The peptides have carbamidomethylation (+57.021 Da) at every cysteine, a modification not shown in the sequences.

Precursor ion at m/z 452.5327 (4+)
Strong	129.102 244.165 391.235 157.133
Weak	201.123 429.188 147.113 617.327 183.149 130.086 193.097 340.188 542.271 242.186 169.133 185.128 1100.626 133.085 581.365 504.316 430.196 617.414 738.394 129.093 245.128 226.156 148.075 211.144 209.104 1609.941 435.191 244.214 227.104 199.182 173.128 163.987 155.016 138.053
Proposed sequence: LAALKPLEILKPEPFK (confidence 85%)
Molecular formula: C88H147N19O21; Monoisotopic mass: 1806.1019 Da; Error: -0.1 ppm; Neutral mass: 1806.102 Da; Order not shown by the fragments: L1-A2, A3-L7, E8-K11, P12-E13, P14-F15
What each peak is:
  129.102 y1-H2O+
  130.086 y1-NH3+
  147.113 y1+
  157.133 a2+
  185.128 b2+
  340.188 PLE internal
  391.235 y3+
  617.327 y5+
  1100.626 y9+

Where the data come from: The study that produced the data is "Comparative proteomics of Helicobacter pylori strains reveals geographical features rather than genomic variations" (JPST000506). Experimental condition: organism: Helicobacter pylori. For digestion, trypsin was used.